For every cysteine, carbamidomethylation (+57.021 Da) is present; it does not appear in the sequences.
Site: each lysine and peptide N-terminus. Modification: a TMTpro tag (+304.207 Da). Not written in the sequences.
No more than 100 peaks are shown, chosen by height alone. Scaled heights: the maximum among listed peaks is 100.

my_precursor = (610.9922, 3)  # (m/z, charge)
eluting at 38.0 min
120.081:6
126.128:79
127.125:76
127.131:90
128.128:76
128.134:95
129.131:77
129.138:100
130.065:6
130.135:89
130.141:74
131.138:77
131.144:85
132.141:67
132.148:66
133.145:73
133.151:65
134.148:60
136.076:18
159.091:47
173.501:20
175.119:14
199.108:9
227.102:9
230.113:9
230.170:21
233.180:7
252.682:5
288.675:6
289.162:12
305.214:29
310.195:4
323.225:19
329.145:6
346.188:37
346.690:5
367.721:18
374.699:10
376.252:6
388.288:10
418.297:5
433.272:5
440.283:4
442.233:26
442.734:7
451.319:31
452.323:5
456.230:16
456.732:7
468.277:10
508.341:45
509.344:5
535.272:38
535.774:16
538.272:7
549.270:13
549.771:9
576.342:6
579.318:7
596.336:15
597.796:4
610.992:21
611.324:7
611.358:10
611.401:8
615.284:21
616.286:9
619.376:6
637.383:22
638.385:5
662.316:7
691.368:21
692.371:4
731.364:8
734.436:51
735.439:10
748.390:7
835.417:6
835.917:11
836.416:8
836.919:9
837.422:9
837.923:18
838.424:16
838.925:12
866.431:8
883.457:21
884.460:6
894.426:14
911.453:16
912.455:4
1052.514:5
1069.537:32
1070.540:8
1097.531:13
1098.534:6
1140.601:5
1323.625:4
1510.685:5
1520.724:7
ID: RDDGYWPEGK
Confidence in the match: 99%
Formula: C70[13C]14H125N17[15N]4O24; Monoisotopic mass: 1829.9557 Da; Error: -0.5 ppm; Explained intensity: 81%; From protein: Scaffold attachment factor B2 (Safb2, A0A8I6AJV7); Protein positions: 782-791; Protein's organism: Rattus norvegicus
Labelled peaks: 129.138: reporter, 128.134: reporter, 127.131: reporter, 130.135: reporter, 131.144: reporter, 126.128: reporter, 129.131: reporter, 131.138: reporter, 127.125: reporter, 128.128: reporter, 130.141: reporter, 133.145: reporter, 132.141: reporter, 132.148: reporter, 133.151: reporter, 134.148: reporter, 734.436: y4, 159.091: W immonium, 508.341: y2, 346.188: b3 2+, 1069.537: a6, 451.319: y1, 305.214: whole tag, 637.383: y3, 883.457: a5, 610.992: precursor 3+, 691.368: b3, 136.076: Y immonium, 367.721: y4 2+, 456.230: b5 2+, 911.453: b5, 894.426: b5-NH3, 1097.531: b6, 549.270: b6 2+, 735.439: y4 isotope, 374.699: b4 2+, 199.108: int(PE-CO), 549.771: b6 2+ isotope, 227.102: int(PE), 731.364: b4-NH3, 1070.540: a6 isotope, 611.324: precursor 3+ isotope, 456.732: b5 2+ isotope, 748.390: b4, 662.316: b8 2+, 576.342: b2, 1098.534: b6 isotope, 884.460: a5 isotope, 619.376: y3-H2O, 288.675: b2 2+, 346.690: b3 2+ isotope, 1140.601: y7, 452.323: y1 isotope, 509.344: y2 isotope, 638.385: y3 isotope, 692.371: b3 isotope, 597.796: b7 2+, 1323.625: b8, 912.455: b5 isotope

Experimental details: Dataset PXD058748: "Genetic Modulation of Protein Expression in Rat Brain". Origin (species): Rattus norvegicus. Conditions of this sample: material: whole brain. The proteins were cleaved with trypsin. Instrument: Orbitrap Fusion, HCD.